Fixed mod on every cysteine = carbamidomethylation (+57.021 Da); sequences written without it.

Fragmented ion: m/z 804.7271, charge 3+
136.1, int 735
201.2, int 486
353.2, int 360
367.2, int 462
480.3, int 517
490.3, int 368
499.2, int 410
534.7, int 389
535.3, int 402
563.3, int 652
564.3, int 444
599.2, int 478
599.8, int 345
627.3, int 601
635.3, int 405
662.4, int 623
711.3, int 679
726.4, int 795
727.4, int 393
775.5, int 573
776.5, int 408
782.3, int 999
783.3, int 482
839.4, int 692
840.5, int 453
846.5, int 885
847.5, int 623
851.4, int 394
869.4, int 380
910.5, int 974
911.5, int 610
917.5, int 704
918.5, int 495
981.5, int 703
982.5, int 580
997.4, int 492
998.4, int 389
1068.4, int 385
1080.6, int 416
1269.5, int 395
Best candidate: ASGHPGGFASQAEAYAALVM[+15.9949]LGYK (secure, 99%)
PTMs: oxidation on M20
Molecular formula: C108H162N28O33S
Backbone bonds with an ion: 15 of 23
Protein match: Transketolase, central region (Tery_4645, Q10VV8)
Protein positions: 75-98
Protein's organism: Trichodesmium erythraeum
Measured neutral mass: 2411.159 Da
Order not fixed by the main ion series: A1-H4, P5-F8, G22-K24
Matched peaks: imm(Y) (136.1) | b4 (353.2) | y3 (367.2) | y4 (480.3) | b11²⁺ (499.2) | b12²⁺ (534.7) | b13²⁺ (599.2) | y5 (627.3) | b14²⁺ (635.3) | b8 (711.3) | y6 (726.4) | y6 M+1 (727.4) | b9 (782.3) | b9 M+1 (783.3) | y7 (839.4) | y7 M+1 (840.5) | y16²⁺ or b10-H2O (851.4) | b10 (869.4) | y8 (910.5) | y8 M+1 (911.5) | y9 (981.5) | b11 (997.4) | b11 M+1 (998.4) | b12 (1068.4)

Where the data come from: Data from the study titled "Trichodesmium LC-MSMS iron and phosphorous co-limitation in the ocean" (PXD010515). Derived from Trichodesmium erythraeum IMS101. Conditions of this sample: strain: IMS101. The sample was digested using trypsin. The instrument was Orbitrap Fusion. Fragment masses are of low resolution, good to about 0.5 m/z.